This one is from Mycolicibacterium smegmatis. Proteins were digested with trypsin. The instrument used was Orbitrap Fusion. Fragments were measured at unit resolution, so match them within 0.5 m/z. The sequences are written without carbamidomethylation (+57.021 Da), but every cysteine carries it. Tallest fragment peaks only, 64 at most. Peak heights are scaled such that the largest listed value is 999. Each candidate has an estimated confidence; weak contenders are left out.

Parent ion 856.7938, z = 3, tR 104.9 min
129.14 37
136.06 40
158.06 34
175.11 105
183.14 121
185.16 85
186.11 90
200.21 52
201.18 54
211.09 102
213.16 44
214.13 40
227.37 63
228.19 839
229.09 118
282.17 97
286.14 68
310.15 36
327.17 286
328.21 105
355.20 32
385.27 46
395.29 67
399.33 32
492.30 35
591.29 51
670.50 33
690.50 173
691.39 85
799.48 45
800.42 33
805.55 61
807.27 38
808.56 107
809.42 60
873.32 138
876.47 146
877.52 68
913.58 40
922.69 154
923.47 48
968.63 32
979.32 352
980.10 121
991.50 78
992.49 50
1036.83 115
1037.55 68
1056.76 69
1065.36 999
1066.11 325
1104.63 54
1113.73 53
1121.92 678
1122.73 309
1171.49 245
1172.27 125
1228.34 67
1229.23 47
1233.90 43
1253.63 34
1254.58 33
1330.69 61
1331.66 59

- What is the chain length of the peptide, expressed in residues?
  Residues: 23.

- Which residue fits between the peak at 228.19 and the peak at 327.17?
  Peak-to-peak difference 98.98; matches valine (V), residue mass 99.07.

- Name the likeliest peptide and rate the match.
    LNVIGDLVEREPELDADVVFGIR	99%

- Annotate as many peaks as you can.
  y1-NH3 at 158.06, y1 at 175.11, a2 at 200.21, b2-NH3 at 211.09, b2 at 228.19, b3-NH3 at 310.15, b3 at 327.17, y4 at 492.30, y5 at 591.29, y6 at 690.50, y6 13C at 691.39, y14-H2O++ at 799.48, y7 at 805.55, y14++ at 808.56, y15++ or b16-H2O++ at 873.32, y8 at 876.47, y8 13C at 877.52, y16-H2O++ at 913.58, y16++ at 922.69, y17++ at 979.32, y9 at 991.50, y9 13C at 992.49, y18++ at 1036.83, y19++ at 1065.36, y10 at 1104.63, y20++ at 1121.92, y21++ at 1171.49, y22++ at 1228.34, y12 at 1330.69, y12 13C at 1331.66

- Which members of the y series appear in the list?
  y1, y4, y5, y6, y7, y8, y9, y10, y12, y14, y16, y17, y18, y19, y20, y21 and y22.

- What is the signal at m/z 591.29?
  m/z 591.29, ion y5, the last 5 residues (VFGIR), charge 1+.

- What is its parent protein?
  Iron-containing redox enzyme family protein (MSMEG_1773, A0QTA7), residues 288 to 310 (not unique: other genes encoding it, 1).